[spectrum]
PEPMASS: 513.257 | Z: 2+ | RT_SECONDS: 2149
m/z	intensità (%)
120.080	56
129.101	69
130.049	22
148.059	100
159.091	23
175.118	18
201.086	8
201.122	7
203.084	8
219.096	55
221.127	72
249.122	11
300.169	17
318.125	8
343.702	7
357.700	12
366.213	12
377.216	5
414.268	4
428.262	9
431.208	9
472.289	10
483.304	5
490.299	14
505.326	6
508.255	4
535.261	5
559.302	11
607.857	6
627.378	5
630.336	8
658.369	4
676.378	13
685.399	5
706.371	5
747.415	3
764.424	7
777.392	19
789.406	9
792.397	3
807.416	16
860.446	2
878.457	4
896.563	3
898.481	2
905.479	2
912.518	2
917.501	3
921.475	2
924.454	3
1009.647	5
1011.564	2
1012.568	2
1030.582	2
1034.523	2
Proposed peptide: TFKLWMAE (very high, 99%)
Mods: none | Elemental formula: C49H72N10O12S | Calculated monoisotopic mass: 1024.5052 Da | Share of listed intensity explained: 70% | Bond coverage: 7 of 7 | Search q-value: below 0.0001 | Source protein: U4/U6 small nuclear ribonucleoprotein Prp4 (PRPF4, O43172) | Species: Homo sapiens | Precursor neutral mass: 1024.499 Da
Peaks accounted for:
Imm-F: 120.080
y1-H2O: 130.049
y1: 148.059
Imm-W: 159.091
y2-H2O: 201.086
int MA: 203.084
y2: 219.096
a2: 221.127
b2: 249.122
int LW: 300.169
int WM: 318.125
b3: 377.216
int KLW: 428.262
int LWM: 431.208
b4-H2O: 472.289
b4: 490.299
int KLWM: 559.302
b5-H2O: 658.369
b5: 676.378
y6: 777.392
b6-H2O: 789.406
b6: 807.416
b7-H2O: 860.446
b7: 878.457
y7: 924.454

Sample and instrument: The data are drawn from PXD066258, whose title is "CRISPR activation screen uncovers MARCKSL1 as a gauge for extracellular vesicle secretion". organism=Homo sapiens. The study asks how cells balance plasma membrane budding and late endosome fusion in extracellular vesicle release, following up a CRISPRa screen that identified MARCKSL1 as a regulator of CD63 surface display. These runs are gel bands from TurboID proximity biotinylation pull-downs used to find MARCKSL1 interaction partners in human cells. TurboID streptavidin pull-down gel bands; reduction, alkylation, in-gel trypsin digestion. The protease here was trypsin. Fragmented by HCD.